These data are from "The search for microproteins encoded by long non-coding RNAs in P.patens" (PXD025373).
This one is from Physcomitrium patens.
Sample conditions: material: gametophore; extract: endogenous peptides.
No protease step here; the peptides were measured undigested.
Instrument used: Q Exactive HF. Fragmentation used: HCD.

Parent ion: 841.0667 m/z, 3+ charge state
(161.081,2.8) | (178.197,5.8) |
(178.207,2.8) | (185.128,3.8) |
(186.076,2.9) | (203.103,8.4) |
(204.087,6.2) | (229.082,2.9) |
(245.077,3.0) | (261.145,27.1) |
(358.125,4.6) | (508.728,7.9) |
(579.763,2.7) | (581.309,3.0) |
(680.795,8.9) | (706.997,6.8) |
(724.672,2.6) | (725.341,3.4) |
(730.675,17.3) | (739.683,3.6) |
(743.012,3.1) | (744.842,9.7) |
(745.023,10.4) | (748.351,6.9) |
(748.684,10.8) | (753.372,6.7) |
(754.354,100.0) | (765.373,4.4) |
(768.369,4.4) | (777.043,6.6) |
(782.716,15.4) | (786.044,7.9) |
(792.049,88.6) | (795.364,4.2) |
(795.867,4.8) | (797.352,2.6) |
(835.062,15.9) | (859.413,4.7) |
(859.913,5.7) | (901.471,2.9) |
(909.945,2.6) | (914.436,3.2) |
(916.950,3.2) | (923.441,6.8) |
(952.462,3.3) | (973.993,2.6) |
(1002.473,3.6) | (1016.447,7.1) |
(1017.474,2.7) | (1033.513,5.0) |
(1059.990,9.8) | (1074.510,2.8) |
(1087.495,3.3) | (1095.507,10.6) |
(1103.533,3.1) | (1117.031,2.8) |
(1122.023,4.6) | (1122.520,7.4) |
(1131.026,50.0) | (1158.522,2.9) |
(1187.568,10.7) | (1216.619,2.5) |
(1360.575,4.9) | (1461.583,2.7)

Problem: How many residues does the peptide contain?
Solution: Peptide length = 24 residues.

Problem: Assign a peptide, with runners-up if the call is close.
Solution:
1. (ac)-ADEAKMRGDAASDKTKQGTDAALE - 0.99

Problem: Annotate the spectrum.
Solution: 1131.026 -> b22++; 261.145 -> y2; 835.062 -> precursor-H2O+++; 1187.568 -> b23++; 1095.507 -> b21++; 1059.990 -> b20++; 744.842 -> b14++; 680.795 -> b13++; 508.728 -> b9++; 1122.520 -> b22-NH3++; 1016.447 -> b9; 923.441 -> b17++; 753.372 -> y15++; 859.913 -> b16++ isotope; 1033.513 -> y10; 1360.575 -> b13; 795.867 -> b15++ isotope; 859.413 -> b16++; 1122.023 -> b22-H2O++; 358.125 -> b3; 795.364 -> b15++; 1002.473 -> b19++; 914.436 -> b17-H2O++; 581.309 -> y11++; 1158.522 -> b11; 229.082 -> b2; 579.763 -> b11++

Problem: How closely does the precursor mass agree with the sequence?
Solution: Taking 841.0660 as the calculated m/z, the error equals +0.8 ppm.

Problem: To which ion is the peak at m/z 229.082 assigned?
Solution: Ion b2 is the peak at m/z 229.082: the first 2 residues (AD), charge 1+.

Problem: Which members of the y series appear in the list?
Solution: y2, y10, y11 and y15.

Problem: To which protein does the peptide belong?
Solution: Uncharacterized protein (LOC112284879, A9SG80), residues 2 to 25.